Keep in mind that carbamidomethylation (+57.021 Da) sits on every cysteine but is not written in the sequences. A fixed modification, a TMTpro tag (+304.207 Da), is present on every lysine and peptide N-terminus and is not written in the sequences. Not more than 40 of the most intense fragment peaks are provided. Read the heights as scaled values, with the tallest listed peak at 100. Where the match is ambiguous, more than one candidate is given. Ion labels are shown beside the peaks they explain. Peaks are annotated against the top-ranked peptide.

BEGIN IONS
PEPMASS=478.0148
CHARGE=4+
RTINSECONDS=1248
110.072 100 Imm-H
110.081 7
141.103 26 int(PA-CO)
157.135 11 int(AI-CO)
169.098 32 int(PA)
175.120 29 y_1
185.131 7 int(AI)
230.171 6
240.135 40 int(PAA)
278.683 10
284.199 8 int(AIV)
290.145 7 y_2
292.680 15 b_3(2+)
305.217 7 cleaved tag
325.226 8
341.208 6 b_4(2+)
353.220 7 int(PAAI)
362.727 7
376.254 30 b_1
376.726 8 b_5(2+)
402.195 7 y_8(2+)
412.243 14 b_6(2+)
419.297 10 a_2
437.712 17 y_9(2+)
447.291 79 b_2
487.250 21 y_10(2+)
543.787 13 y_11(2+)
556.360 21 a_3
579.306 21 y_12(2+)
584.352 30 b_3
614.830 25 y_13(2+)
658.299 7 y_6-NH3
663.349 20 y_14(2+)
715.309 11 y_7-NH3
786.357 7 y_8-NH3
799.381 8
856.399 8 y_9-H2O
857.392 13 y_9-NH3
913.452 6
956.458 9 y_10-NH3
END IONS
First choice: AAHPAAIVAAGGGDRDR
Match probability: 99%
Not ruled out: none found
Chemical formula: C74[13C]7H134N26[15N]2O25; Mass error: +2.6 ppm; Intensity explained: 93%; Bond coverage: 11 of 16; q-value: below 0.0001; Species: Mus musculus; Neutral mass: 1908.030 Da; Stretches of unproven order: A10-R15

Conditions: Species: Mus musculus. Sample details: material: medial prefrontal cortex. Protease for the digest: trypsin. Instrument used: Orbitrap Fusion Lumos.